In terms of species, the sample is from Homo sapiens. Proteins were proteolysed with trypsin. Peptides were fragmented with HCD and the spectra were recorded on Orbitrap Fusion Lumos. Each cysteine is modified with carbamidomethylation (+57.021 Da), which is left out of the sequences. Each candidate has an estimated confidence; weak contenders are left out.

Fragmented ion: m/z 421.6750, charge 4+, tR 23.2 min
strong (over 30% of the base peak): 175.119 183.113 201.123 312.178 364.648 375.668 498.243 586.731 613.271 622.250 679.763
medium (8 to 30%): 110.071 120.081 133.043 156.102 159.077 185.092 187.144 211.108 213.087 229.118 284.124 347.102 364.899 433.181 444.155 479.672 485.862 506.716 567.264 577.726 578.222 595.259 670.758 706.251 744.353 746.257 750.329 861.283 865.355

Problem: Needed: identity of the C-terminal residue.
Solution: R = arginine.

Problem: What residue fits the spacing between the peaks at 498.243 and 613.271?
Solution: The match is asparagine (N) with deamidation: gap 115.028, residue mass 115.027.

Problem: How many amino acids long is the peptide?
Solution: 14 residues in total.

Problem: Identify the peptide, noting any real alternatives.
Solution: EVPDACFN(+0.98)HN(+0.98)GEHR
Chance of being right: 99%

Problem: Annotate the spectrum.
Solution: {"110.071": "immonium H", "120.081": "immonium F", "133.043": "immonium C(cam)", "175.119": "y1", "185.092": "int(PD-CO)", "201.123": "a2", "211.108": "b2-H2O", "213.087": "int(PD)", "229.118": "b2", "284.124": "int(PDA)", "312.178": "y2", "347.102": "int(DAC)", "364.648": "y12++++", "364.899": "y12++++ isotope", "375.668": "y6++", "433.181": "y7++", "444.155": "int(PDAC)", "485.862": "y12+++", "498.243": "y4", "506.716": "y8++", "577.726": "y9-H2O++", "578.222": "y9-NH3++", "586.731": "y9++", "595.259": "y5-H2O", "613.271": "y5", "670.758": "y11-H2O++", "679.763": "y11++", "706.251": "int(PDACFN(+0.98))", "750.329": "y6", "865.355": "y7"}